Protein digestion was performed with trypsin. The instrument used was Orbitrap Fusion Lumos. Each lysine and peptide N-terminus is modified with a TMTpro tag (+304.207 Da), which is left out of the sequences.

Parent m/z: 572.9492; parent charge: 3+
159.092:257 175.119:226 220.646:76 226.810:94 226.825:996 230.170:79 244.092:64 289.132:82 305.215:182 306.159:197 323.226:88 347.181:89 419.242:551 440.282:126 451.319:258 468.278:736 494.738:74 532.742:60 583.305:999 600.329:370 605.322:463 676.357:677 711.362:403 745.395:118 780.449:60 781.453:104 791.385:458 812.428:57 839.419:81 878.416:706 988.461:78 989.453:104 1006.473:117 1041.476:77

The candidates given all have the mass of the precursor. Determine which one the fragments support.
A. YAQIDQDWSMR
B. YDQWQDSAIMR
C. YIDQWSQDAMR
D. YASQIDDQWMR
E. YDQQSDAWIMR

Select E (YDQQSDAWIMR).

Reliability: 0.99
Explained peaks:
  159.092 immonium W
  175.119 y1
  244.092 int(DQ)
  289.132 y2-17
  305.215 cleaved tag
  306.159 y2
  419.242 y3
  440.282 a1
  468.278 b1
  494.738 y8-18(2+)
  583.305 b2
  605.322 y4
  676.357 y5
  711.362 b3
  791.385 y6
  839.419 b4
  878.416 y7
  988.461 y8-18
  989.453 y8-17
  1006.473 y8
  1041.476 b6